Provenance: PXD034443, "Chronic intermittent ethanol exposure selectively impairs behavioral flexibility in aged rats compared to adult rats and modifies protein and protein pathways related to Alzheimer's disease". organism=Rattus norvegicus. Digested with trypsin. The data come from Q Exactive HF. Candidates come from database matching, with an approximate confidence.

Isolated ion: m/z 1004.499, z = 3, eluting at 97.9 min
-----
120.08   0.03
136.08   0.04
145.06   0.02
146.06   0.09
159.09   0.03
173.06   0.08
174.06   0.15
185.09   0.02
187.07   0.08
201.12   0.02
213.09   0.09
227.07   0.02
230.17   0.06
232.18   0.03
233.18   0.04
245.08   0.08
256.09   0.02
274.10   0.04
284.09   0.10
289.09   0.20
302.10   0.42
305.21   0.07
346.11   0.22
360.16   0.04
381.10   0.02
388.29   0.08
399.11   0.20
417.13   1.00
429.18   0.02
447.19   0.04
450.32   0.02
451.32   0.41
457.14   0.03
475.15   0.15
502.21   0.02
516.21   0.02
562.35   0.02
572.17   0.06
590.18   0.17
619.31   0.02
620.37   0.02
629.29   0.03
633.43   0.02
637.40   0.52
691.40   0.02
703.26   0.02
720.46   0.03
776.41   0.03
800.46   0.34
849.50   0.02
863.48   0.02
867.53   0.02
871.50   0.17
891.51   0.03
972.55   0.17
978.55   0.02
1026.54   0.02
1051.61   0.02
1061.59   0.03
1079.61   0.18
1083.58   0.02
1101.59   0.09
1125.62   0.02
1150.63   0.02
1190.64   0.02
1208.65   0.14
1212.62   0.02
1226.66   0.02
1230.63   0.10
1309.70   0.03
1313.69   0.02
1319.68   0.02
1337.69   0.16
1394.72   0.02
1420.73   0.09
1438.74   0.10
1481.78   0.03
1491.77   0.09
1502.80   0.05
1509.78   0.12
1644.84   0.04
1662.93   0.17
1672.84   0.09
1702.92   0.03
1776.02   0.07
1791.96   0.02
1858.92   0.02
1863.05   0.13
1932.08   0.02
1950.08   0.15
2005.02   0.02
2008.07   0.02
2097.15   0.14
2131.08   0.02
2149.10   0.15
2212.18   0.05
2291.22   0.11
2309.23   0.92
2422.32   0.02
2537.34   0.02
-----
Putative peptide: (ac)-MDGEDIPDFSSLK(tmtpro)EETAYWK(tmtpro)
How sure: 0.99
PTMs: acetylation on the N-terminus, a TMTpro tag on K13 and a TMTpro tag on K20; Elemental formula: C123[13C]14H205N25[15N]4O44S; Calculated monoisotopic mass: 3010.4767 Da; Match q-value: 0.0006; Source protein: Nuclear distribution protein nudE-like 1 (Ndel1, Q78PB6); Protein positions: 1-20; Residues the ladder does not order: none
Peak labels: immonium F (120.08), immonium Y (136.08), int(DG-CO) (145.06), a1 (146.06), immonium W (159.09), int(DG) (173.06), b1 (174.06), int(PD-CO) (185.09), int(GE) (187.07), int(SL) (201.12), int(PD) (213.09), int(ED-H2O) (227.07), int(ED) (245.08), int(DGE-H2O) (284.09), b2 (289.09), int(DGE) (302.10), intact tag (305.21), b3 (346.11), int(PDF) (360.16), int(DGED) (417.13), int(PDFS) (447.19), y1 (451.32), b4-H2O (457.14), b4 (475.15), int(K(tmtpro)E) (562.35), b5-H2O (572.17), b5 (590.18), y2-NH3 (620.37), int(SLK(tmtpro)) (633.43), y2 (637.40), int(K(tmtpro)EE) (691.40), b6 (703.26), int(SSLK(tmtpro)) (720.46), y3 (800.46), y4 (871.50), y5 (972.55), y6-H2O (1083.58), y6 (1101.59), y7-H2O (1212.62), y7 (1230.63), y8 (1662.93), y9 (1776.02), y10 (1863.05), y11-H2O (1932.08), y11 (1950.08), y12 (2097.15), y13 (2212.18), y14-H2O (2291.22), y14 (2309.23), y15 (2422.32), y16 (2537.34)